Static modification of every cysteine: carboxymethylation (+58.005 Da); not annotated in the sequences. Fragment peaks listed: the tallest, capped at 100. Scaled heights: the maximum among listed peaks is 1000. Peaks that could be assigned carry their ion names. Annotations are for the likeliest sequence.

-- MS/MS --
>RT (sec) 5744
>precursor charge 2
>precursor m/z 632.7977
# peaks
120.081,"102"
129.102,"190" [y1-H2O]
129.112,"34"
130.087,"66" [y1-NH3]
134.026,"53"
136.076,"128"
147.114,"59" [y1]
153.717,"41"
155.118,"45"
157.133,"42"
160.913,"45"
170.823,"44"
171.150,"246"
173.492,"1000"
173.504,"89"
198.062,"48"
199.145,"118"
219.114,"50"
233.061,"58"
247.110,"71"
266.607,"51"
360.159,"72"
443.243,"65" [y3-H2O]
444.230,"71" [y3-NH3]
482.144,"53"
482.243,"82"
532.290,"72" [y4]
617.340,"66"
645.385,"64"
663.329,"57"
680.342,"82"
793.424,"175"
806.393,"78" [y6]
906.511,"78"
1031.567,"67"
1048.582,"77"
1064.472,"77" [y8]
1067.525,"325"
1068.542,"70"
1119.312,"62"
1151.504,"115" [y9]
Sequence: ISEECIAQWK (prob. 0.90)
Modified residues: only the fixed ones
Monoisotopic mass: 1263.5805 Da
Precursor mass error: +0.2 ppm
Backbone bonds with an ion: 5 of 9
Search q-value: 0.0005
Organism: Homo sapiens
Order not fixed by the main ion series: C5-I6, A7-W9

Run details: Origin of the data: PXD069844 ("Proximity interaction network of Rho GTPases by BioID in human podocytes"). Sample origin: Homo sapiens. Sample conditions: material: immortalized podocytes, streptavidin pulldown; treatment: BioID bait Rac1; genotype: wild type. Enzyme: trypsin. What were the spectra measured on? Orbitrap Fusion.